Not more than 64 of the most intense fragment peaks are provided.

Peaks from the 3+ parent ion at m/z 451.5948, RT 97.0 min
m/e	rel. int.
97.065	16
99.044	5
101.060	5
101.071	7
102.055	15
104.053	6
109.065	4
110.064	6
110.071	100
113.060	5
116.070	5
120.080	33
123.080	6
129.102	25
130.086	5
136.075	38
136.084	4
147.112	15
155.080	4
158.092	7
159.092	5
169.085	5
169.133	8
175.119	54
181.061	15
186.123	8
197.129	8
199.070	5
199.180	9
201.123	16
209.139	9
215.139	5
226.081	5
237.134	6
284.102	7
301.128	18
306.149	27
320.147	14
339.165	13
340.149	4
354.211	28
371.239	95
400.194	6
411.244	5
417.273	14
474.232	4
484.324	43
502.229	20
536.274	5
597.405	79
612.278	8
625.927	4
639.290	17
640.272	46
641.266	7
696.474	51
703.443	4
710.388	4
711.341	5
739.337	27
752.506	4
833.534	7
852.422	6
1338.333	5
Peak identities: 175.119 (y1 +R), 371.239 (y3 +PV), 186.123 (y3^2), 484.324 (y4 +L), 597.405 (y5 +L), 696.474 (y6 +V), 833.534 (y7 +H), 417.273 (y7^2), 158.092 (y1-NH3), 354.211 (y3-NH3), 226.081 (b2-H2O), 339.165 (b3-H2O), 340.149 (b3-NH3), 502.229 (b4-H2O), 639.290 (b5-H2O), 640.272 (b5-NH3), 320.147 (b5-H2O^2), 739.337 (b6-NH3), 852.422 (b7-NH3), 101.071 (a1), 169.133 (internal-PV-CO), 197.129 (internal-PV), 209.139 (internal-HV-CO), 237.134 (internal-HV), 301.128 (internal-YH), 400.194 (internal-YHV), 110.071 (imm. H), 136.075 (imm. Y)
Sequence: QDIYHVLLPVR, 0.99
Chemical formula: C63H101N17O16
Precursor mass error: +1.0 ppm
Cleavages seen: 6 of 10
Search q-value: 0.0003
Taxon: Mytilus edulis
Observed mass: 1351.763 Da
Residues whose order the peaks leave open: Q1-Y4, P9-V10

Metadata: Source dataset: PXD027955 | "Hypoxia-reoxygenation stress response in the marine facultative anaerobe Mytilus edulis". Sample origin: Mytilus edulis. The sample: material: digestive gland mitochondria; extract: phosphoprotein enrichment; treatment: hypoxia-reoxygenation (10 min anoxia, 15 min reoxygenation). Enzymatic digestion was performed using trypsin. MS instrument: Q Exactive.